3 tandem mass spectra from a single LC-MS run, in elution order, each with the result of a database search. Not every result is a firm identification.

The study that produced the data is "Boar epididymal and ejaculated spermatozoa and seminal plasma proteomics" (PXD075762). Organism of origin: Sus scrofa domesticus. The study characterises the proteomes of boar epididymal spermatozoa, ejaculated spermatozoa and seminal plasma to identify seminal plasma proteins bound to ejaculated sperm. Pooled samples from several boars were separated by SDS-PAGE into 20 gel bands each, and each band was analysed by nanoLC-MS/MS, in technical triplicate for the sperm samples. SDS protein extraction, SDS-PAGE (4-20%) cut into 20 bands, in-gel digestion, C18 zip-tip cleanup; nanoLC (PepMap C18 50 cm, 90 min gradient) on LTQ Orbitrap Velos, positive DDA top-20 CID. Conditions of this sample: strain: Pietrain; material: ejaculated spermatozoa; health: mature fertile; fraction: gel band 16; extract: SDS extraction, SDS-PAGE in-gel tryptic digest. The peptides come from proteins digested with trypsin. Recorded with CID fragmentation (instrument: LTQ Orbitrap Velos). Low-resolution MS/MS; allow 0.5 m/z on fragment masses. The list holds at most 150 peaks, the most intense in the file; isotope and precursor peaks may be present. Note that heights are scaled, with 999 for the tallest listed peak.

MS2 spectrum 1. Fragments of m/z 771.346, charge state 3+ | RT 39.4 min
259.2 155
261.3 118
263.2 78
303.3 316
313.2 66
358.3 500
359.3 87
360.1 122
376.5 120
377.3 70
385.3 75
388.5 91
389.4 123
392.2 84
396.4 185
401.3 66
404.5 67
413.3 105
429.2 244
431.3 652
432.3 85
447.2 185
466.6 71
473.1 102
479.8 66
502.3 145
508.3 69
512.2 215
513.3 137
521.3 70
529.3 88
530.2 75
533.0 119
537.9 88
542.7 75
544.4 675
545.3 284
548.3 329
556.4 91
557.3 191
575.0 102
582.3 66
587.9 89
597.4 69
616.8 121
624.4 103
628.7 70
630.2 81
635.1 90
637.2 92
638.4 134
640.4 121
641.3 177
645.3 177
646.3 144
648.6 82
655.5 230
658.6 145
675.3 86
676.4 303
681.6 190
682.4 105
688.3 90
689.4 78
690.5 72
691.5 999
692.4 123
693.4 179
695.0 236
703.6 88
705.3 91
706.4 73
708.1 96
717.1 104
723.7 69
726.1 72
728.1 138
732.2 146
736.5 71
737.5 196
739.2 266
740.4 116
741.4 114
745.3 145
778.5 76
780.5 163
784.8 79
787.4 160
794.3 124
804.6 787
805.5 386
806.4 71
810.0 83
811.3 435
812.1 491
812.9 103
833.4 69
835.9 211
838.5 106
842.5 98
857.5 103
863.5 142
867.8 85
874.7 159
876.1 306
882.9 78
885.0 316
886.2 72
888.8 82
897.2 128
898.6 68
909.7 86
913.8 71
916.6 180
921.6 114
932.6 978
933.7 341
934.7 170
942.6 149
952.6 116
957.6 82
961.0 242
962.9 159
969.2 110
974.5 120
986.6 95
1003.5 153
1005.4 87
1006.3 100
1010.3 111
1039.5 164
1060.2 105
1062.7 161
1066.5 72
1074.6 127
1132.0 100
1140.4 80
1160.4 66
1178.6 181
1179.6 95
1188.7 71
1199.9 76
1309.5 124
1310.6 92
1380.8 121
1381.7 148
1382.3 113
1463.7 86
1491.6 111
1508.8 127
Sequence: EM(+31.99)VATQQEMNDAQLM(+15.99)LQQR, fair; or EMVATQQEM(+31.99)NDAQLM(+15.99)LQQR, speculative
These differ only in where the modification sits.
Fragment matches (top candidate): 691.5 y5, 932.6 y7, 804.6 y6, 544.4 y4, 431.3 y3, 811.3 y13++ or b14++, 805.5 y6 isotope, 933.7 y7 isotope, 885.0 b15++, 303.3 y2, 876.1 b15-H2O++, 545.3 y4 isotope, 961.0 y16++, 655.5 b11++, 1003.5 y8, 1309.5 b11, 616.8 y10++, 413.3 y3-H2O, 986.6 y8-NH3, 1310.6 b11 isotope, 1005.4 b17++, 675.3 b6-NH3, 432.3 y3 isotope, 392.2 b3

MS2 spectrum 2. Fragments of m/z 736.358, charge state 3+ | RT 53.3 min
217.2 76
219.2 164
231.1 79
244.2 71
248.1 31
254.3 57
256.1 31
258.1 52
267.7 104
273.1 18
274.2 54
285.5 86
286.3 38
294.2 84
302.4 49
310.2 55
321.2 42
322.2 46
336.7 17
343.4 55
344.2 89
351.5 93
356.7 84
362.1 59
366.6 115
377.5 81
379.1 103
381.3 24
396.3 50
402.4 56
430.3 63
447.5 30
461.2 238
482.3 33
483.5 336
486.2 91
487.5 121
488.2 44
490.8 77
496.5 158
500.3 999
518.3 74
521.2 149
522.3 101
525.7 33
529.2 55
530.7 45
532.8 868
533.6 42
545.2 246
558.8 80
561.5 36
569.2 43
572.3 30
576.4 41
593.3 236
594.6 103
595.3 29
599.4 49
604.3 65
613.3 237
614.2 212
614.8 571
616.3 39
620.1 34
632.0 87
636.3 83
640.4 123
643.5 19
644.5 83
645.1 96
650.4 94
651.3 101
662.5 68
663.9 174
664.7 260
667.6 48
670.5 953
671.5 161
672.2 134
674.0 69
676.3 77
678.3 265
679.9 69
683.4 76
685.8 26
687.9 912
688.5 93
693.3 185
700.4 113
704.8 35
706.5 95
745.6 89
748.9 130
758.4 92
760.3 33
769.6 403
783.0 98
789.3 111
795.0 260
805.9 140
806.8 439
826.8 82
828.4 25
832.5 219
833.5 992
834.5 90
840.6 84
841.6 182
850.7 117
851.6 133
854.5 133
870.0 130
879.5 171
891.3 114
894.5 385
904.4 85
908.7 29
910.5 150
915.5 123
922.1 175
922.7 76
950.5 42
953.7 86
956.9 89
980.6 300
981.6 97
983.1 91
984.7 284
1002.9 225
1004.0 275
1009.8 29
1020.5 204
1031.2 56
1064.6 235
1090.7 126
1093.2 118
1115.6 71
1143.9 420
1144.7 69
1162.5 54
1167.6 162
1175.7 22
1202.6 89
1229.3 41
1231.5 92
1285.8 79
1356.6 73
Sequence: SHHPASSFNVYFYGIPQGAK, good
Molecular formula: C103H143N27O28
Calculated mass: 2206.0596 Da
Intensity explained: 35%
Fragment matches: 500.3 y5, 833.5 y8, 670.5 y7, 687.9 b12++ or b19+++, 532.8 b10++, 1143.9 y10, 769.6 b13++, 483.5 b9++, 980.6 y9, 1064.6 b10, 671.5 y7 isotope, 851.6 b8, 854.5 b15++, 981.6 y9 isotope, 834.5 y8 isotope, 1144.7 y10 isotope, 362.1 b3, 1031.2 b19++, 599.4 b6-H2O, 572.3 y10++

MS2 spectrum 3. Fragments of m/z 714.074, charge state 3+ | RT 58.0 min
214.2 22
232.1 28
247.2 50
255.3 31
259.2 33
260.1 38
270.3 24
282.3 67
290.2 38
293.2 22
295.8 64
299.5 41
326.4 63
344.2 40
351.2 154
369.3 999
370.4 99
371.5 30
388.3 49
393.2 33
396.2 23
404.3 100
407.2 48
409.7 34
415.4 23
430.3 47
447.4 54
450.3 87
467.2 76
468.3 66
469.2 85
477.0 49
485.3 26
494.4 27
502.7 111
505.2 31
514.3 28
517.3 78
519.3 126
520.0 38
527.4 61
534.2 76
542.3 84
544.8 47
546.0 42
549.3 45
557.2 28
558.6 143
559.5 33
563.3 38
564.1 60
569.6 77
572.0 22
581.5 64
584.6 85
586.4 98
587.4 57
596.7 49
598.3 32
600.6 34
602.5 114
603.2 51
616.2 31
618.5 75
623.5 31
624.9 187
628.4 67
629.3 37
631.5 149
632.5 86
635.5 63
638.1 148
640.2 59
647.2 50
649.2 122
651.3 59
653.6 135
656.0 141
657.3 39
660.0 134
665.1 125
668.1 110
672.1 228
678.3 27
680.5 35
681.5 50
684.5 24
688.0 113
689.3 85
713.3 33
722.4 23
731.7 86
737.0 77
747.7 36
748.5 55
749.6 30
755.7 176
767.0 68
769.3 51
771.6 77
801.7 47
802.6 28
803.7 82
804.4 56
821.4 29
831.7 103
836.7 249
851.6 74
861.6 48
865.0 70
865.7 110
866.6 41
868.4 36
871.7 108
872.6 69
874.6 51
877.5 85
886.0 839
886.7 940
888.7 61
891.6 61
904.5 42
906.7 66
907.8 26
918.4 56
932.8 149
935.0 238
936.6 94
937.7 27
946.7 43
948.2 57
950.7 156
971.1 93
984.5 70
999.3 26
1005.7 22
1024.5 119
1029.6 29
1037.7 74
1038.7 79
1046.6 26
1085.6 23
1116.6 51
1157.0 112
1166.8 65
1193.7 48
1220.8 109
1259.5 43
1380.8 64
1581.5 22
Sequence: GKPRPVPISALSAFSYVPPR via the M+1 peak, firm
Molecular formula: C100H159N27O25
Calculated mass: 2138.2000 Da
Intensity explained: 31%
Fragment matches: 369.3 y3, 886.0 b17++, 836.7 b16++, 935.0 b18++, 351.2 y3-H2O, 631.5 y5, 932.8 b9, 638.1 b13++, 656.0 b19+++, 519.3 b5-NH3, 602.5 b12++, 502.7 b10++, 865.7 y7, 370.4 y3 isotope, 936.6 y8, 450.3 y4-H2O, 635.5 b6, 866.6 y7 isotope, 937.7 y8 isotope